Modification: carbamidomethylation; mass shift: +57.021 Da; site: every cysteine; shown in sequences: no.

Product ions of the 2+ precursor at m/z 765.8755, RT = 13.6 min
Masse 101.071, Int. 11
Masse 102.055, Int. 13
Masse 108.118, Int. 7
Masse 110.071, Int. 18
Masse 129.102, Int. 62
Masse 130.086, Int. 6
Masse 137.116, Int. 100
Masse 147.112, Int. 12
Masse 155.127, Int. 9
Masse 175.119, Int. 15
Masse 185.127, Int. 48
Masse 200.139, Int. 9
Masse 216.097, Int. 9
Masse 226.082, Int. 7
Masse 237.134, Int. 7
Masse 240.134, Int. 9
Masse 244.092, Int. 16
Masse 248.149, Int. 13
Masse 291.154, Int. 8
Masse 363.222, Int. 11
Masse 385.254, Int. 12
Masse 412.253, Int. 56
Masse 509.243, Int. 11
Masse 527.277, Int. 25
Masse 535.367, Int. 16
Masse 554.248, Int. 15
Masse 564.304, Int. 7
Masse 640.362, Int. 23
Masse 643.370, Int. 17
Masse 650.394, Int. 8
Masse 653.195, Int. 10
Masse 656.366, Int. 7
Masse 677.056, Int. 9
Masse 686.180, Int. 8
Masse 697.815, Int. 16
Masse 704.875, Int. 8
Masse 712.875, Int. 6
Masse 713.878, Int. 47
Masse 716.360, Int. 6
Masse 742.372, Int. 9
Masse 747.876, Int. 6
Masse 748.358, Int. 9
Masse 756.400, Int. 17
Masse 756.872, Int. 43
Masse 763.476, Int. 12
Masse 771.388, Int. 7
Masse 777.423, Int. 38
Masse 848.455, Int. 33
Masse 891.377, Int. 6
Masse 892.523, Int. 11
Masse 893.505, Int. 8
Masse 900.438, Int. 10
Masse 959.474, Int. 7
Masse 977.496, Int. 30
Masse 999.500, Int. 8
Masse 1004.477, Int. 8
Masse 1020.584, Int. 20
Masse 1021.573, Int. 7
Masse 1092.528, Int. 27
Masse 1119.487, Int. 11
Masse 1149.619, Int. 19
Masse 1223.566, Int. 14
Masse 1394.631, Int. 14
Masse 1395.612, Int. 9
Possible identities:
1. K(+8)GNMDEAHIDQVR(+10) - 0.99
Modified residues: a heavy SILAC label on K1 and a heavy SILAC label on R13
Theoretical neutral mass: 1529.7375 Da
Bond coverage: 10 of 12
Protein: Lysine-rich nucleolar protein 1 (KNOP1, Q1ED39)
Position in protein: 319-331
Neutral mass: 1529.736 Da
Order taken from the database: G2-N3, Q11-V12
Peaks accounted for: 185.127 = y1 +R(+10) | 412.253 = y3 +QV | 527.277 = y4 +D | 640.362 = y5 +I | 777.423 = y6 +H | 848.455 = y7 +A | 977.496 = y8 +E | 1092.528 = y9 +D | 1223.566 = y10 +M | 1394.631 = y12 +GN | 697.815 = y12++ | 554.248 = b5 | 891.377 = b8 +EAH | 1004.477 = b9 +I | 1119.487 = b10 +D | 291.154 = b3-NH3 | 756.872 = precursor-H2O++ | 216.097 = DQ-CO internal | 244.092 = DQ internal | 101.071 = immonium Q | 102.055 = immonium E | 110.071 = immonium H

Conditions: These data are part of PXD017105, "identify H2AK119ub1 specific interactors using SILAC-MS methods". Sample from Homo sapiens. SILAC-labelled 293T nuclear extract; pull-down with biotinylated H2A or H2AK119ub1 mononucleosomes on streptavidin beads; light and heavy eluates combined, in-gel digested; nano-LC-MS/MS on Easy nLC 1000 with Q Exactive. Sample conditions: strain: HEK293T; material: nuclear extract pull-down; extract: mononucleosome pull-down, in-gel digest; bait: H2AK119ub1 mononucleosome and unmodified H2A mononucleosome mixed. The sample was digested using trypsin. Acquisition: HCD on Q Exactive.